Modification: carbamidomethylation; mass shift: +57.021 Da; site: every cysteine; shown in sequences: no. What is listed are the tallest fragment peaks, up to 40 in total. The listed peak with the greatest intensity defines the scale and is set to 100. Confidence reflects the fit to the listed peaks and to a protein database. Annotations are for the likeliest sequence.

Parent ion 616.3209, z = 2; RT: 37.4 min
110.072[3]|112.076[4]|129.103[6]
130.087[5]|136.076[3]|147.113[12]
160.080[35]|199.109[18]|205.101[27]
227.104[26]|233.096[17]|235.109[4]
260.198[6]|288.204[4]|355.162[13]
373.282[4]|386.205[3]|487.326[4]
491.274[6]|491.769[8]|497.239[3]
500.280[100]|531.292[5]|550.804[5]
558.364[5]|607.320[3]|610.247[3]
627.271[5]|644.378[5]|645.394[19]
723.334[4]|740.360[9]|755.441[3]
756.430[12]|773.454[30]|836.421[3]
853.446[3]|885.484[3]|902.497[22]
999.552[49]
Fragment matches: 147.11: y1+ +K, 260.20: y2+ +L, 373.28: y3+ +L, 487.33: y4+ +N, 558.36: y5+ +A, 645.39: y6+ +S, 773.45: y7+ +Q, 902.50: y8+ +E, 999.55: y9+ +P, 500.28: y9++, 550.80: y10++ +T, 233.10: b2+ +MT, 129.10: y1-H2O+, 130.09: y1-NH3+, 755.44: y7-H2O+, 756.43: y7-NH3+, 491.27: y9-H2O++, 491.77: y9-NH3++, 205.10: a2+, 607.32: p-H2O++, 199.11: internal-TP, 227.10: internal-PE, 355.16: internal-PEQ, 386.21: internal-SANL, 627.27: internal-PEQSAN
Putative peptide: MTPEQSANLLK
Reliability: secure
Mods: none
Chemical formula: C52H90N14O18S
Precursor mass error: -0.5 ppm
Intensity explained: 82%
Protein: Leucine carboxyl methyltransferase 1 (LCMT1, Q9UIC8)
Species: Homo sapiens
Neutral mass: 1230.627 Da
Order taken from the database: none

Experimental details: Organism of origin: Homo sapiens. Fragmentation type: HCD.